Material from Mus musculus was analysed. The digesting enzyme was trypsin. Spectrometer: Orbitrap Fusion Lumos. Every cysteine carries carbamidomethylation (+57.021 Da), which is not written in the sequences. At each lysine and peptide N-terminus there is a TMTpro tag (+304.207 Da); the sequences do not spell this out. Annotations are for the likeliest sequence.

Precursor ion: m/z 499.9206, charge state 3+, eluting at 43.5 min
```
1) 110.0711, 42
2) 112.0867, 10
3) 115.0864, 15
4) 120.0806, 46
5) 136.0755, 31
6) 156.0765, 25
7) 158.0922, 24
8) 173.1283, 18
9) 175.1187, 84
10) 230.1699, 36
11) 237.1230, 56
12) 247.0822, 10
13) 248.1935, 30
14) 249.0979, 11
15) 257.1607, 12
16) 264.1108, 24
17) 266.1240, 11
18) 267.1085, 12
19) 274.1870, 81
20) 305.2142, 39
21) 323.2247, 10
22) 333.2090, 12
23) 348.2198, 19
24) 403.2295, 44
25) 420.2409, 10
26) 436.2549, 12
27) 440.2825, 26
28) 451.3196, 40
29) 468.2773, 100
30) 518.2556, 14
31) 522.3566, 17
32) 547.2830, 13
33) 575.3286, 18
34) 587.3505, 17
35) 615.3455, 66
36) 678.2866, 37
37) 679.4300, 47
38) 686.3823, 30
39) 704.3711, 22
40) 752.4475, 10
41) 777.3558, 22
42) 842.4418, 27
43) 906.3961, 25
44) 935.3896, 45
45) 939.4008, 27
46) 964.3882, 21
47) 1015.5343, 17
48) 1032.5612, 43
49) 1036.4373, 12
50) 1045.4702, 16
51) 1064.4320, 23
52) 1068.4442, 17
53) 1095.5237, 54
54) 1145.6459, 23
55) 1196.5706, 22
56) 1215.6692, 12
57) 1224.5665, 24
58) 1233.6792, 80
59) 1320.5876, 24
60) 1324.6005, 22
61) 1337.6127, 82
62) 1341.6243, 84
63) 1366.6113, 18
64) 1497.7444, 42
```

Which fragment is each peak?
112.0867 [imm(R-NH3)], 158.0922 [y1-NH3], 175.1187 [y1], 257.1607 [y2-NH3], 274.1870 [y2], 305.2142 [tag ion], 403.2295 [y3], 436.2549 [b1], 518.2556 [y4], 575.3286 [b2-NH3], 678.2866 [y5], 704.3711 [b3-NH3], 777.3558 [y6], 906.3961 [y7], 1045.4702 [y8-NH3], 1095.5237 [b6], 1196.5706 [a7], 1224.5665 [b7], 1497.7444 [precursor]

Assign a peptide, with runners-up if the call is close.
MREVCDEVR
Estimated confidence: 99%
Not ruled out: none found

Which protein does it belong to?
Serine hydroxymethyltransferase, mitochondrial (Shmt2, Q9CZN7), residues 237 to 245.

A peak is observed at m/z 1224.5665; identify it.
The ion at m/z 1224.5665 is b7, corresponding to the first 7 residues (MREVCDE), charge 1+.

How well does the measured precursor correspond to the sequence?
We calculate m/z 499.9206, so the error is 0.0 ppm.

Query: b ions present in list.
b1, b6 and b7.